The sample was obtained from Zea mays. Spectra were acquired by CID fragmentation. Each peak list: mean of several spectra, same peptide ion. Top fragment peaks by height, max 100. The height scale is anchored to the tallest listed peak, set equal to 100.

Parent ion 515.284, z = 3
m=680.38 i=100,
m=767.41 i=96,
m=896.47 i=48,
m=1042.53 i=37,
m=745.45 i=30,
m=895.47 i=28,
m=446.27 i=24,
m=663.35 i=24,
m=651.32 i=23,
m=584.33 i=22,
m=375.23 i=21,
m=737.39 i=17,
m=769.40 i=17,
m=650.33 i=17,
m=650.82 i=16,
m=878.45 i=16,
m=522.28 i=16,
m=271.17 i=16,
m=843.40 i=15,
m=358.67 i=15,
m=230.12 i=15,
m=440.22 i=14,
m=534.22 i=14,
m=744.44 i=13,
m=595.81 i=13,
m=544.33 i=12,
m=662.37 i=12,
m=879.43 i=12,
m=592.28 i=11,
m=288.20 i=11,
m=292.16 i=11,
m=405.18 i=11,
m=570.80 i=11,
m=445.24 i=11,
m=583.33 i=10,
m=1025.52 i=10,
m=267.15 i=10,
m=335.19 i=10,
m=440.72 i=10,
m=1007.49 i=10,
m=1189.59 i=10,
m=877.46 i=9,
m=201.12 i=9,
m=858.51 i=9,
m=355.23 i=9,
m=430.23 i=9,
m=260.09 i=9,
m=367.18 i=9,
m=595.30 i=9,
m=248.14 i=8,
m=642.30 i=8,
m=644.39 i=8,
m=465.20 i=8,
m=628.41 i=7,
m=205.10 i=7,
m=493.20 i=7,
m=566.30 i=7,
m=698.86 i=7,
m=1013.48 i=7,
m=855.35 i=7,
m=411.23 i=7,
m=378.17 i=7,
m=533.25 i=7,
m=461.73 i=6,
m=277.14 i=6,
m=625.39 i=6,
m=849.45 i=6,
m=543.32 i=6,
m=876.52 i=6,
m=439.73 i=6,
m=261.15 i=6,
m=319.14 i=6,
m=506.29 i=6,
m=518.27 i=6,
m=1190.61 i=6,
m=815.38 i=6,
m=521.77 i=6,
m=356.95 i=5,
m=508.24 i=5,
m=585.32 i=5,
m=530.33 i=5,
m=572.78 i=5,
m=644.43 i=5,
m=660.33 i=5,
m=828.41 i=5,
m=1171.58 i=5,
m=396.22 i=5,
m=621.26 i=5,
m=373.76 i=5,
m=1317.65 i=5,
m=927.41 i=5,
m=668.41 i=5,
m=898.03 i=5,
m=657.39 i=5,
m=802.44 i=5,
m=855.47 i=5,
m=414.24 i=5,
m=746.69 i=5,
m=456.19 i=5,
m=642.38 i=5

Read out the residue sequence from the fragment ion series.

Precursor neutral mass is 1542.830 Da (m/z 515.284, charge state 3+).

From the C-terminus, the y series, with water plus one proton (19.018) as its origin:
y2 288.20: +269.18 = maybe L/I + R; order not shown
y3 375.23: +87.03 = S
y4 446.27: +71.04 = A
y5 583.33: +137.06 = H
y6 680.38: +97.05 = P
y7 767.41: +87.03 = S
y8 895.47: +128.06 = Q
y9 1042.53: +147.06 = F
y10 1189.59: +147.06 = F
y11 1317.65: +128.06 = Q
From: last y ion; to: whole peptide (MH+); difference: 226.19 = a mass that would fit L/I + L/I

Putting the steps together: (226.19 Da)QFFQSPHAS(269.18 Da). This is not a full sequence.

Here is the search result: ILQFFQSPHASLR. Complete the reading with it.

The gap of 226.19 is IL, calculated 226.168.
The gap of 269.18 is LR, calculated 269.185.
Whole peptide: calculated 1542.831 Da, measured 1542.830.

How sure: 99%
Assignments: y2-NH3 at 271.17, y2 at 288.20, y5^2+ at 292.16, b3 at 355.23, y3 at 375.23, y8-NH3^2+ at 439.73, y4 at 446.27, y9^2+ at 521.77, y5-NH3 at 566.30, y5 at 583.33, y10^2+ at 595.30, y11-H2O^2+ at 650.33, y11-NH3^2+ at 650.82, y11-NH3^2+ isotope at 651.32, y6-H2O at 662.37, y6-NH3 at 663.35, y6 at 680.38, y7 at 767.41, y8-H2O at 877.46, y8-NH3 at 878.45, y8 at 895.47, y9-NH3 at 1025.52, y9 at 1042.53, y10-H2O at 1171.58, y10 at 1189.59, y11 at 1317.65